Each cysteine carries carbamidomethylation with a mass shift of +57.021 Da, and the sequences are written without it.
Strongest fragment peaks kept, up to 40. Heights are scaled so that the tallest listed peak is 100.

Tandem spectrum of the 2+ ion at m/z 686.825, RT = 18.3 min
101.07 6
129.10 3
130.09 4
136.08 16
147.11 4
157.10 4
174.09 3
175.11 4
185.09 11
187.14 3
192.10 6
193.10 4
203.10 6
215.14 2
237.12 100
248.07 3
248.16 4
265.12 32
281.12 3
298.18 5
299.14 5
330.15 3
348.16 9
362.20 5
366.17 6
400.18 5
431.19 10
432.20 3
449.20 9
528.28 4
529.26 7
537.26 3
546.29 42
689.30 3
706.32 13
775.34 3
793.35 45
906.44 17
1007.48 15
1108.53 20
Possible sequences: {"TYTTISCPSNTK": "99%"}
PTMs: only the fixed ones
Chemical formula: C57H93N15O22S
Calculated monoisotopic mass: 1371.6340 Da
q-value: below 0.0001
Measured neutral mass: 1371.635 Da
Residues whose order the peaks leave open: T1-Y2, P8-S9
Peaks accounted for: 129.10 y1-18, 130.09 y1-17, 136.08 imm. Y, 147.11 y1, 157.10 int. PS-28, 175.11 int. TT-28, 185.09 int. PS, 187.14 int. TI-28, 203.10 int. TT, 215.14 int. TI, 237.12 a2, 248.07 int. SC, 248.16 y2, 265.12 b2, 281.12 int. PSN-18, 299.14 int. PSN, 348.16 b3-18, 362.20 y3, 366.17 b3, 400.18 int. PSNT, 449.20 b4-18, 528.28 y5-18, 529.26 y5-17, 546.29 y5, 689.30 y6-17, 706.32 y6, 775.34 y7-18, 793.35 y7, 906.44 y8, 1007.48 y9, 1108.53 y10

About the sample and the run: Apparently 1 µg total protein injected on a Q Exactive with a 12 cm column at room temperature; acetic acid may have been used in extraction. The protease here was trypsin. Precursor fragmentation: HCD.